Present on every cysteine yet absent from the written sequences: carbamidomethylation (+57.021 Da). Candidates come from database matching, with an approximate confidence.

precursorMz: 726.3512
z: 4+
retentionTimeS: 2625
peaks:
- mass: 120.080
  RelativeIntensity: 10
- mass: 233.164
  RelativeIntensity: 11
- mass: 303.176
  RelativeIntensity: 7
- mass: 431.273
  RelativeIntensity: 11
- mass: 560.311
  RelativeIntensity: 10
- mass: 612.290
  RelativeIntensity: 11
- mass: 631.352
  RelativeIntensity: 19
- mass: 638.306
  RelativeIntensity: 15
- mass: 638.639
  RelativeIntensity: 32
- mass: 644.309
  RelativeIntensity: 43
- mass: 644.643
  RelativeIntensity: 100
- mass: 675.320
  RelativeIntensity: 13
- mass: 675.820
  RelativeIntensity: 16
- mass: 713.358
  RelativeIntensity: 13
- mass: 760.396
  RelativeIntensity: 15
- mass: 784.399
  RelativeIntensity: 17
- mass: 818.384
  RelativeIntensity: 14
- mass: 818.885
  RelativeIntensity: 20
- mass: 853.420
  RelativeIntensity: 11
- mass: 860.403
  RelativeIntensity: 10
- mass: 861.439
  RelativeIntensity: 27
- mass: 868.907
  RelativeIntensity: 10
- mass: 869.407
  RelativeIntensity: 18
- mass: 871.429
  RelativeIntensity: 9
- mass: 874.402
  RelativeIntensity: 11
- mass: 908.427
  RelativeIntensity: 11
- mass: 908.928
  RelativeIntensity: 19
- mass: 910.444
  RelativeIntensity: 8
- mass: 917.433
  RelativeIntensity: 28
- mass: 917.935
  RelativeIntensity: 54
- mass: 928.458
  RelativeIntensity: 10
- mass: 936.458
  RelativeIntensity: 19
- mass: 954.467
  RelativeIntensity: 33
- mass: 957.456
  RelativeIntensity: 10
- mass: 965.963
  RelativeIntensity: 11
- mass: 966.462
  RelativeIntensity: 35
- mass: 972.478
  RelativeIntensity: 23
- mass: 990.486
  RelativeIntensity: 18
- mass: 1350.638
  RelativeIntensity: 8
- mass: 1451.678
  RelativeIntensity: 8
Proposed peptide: FLSLHDASTPPTGQTGSSQETEAEKQR (prob. 0.99)
Modified residues: none
Precursor mass error: +0.6 ppm
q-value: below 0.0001
Source protein: DnaJ domain-containing protein (TGME49_232050, A0A125YZM0)
Taxon: Toxoplasma gondii
Residues the ladder does not order: F1-D6, G13-T15, G16-Q19, Q26-R27
Fragment ions: 120.08 imm. F, 233.16 a2, 303.18 y2, 431.27 y3, 560.31 y4, 631.35 y5, 644.31 y18+++, 675.32 y12++, 675.82 y12++ iso1, 713.36 b6, 760.40 y6, 784.40 b7, 818.38 y15++, 818.89 y15++ iso1, 853.42 b8-H2O, 861.44 y7, 868.91 y16++, 869.41 y16++ iso1, 871.43 b8, 908.43 y17-H2O++, 908.93 y17-NH3++, 917.43 y17++, 917.94 y17++ iso1, 954.47 b9-H2O, 965.96 y18++, 972.48 b9, 990.49 y8

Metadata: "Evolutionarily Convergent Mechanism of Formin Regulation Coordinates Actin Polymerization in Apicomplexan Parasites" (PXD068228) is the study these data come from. Organism: Toxoplasma gondii ME49. Conditions of this sample: strain: ME49; extract: in-gel tryptic digest. For digestion, trypsin was used. Run on Orbitrap Eclipse.